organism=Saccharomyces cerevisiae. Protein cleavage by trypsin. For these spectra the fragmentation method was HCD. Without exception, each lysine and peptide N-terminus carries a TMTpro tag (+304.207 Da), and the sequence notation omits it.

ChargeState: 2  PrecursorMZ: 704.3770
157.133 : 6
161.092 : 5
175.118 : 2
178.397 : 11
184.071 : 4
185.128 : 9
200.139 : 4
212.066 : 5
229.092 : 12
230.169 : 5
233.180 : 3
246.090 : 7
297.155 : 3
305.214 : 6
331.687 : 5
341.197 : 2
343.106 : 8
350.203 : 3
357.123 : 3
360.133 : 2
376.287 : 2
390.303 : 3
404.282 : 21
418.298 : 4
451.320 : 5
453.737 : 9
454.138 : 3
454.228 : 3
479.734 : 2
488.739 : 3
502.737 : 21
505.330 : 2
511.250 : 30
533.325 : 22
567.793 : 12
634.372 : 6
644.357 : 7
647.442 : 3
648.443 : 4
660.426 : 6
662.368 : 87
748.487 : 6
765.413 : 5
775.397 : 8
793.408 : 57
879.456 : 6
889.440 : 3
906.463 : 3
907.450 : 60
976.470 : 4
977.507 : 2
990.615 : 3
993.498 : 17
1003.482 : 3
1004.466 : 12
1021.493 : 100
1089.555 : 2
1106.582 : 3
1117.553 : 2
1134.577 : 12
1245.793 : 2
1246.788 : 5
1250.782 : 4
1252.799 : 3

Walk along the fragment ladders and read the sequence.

A neutral mass of 1406.739 Da follows from the precursor at m/z 704.3770 with charge 2+.

b series, reading in from the N-terminus, initial value a proton (1.007):
b1 404.282: +403.275 = V with the terminal +304.21
b2 533.325: +129.043 = E
b3 662.368: +129.043 = E
b4 793.408: +131.040 = M
b5 907.450: +114.042 = N
b6 1021.493: +114.043 = N
b7 1134.577: +113.084 = L/I
Interval from the last b ion to the full peptide (MH+ less H2O): 255.16 = a mass that would fit R + V

Together the steps give VEEMNNL{255.16}, with each open stretch written as its mass. L = Leu or Ile.

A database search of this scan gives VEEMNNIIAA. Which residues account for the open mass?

- IAA: calculated 255.158, observed 255.16
The peptide's calculated mass is 1406.740 Da.

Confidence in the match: 0.99
Assignments:
1021.49: b6
662.37: b3
907.45: b5
793.41: b4
533.33: b2
404.28: b1
993.50: a6
1004.47: y9
229.09: int(NN)
1134.58: b7
185.13: int(IA)
775.40: b4-H2O
246.09: int(MN)
644.36: b3-H2O
879.46: a5
634.37: a3
305.21: cleaved tag
157.13: int(IA-CO)
765.41: a4
161.09: y2
1106.58: a7
889.44: b5-H2O
1003.48: b6-H2O
1117.55: b7-NH3
360.13: int(MNN)
376.29: a1
505.33: a2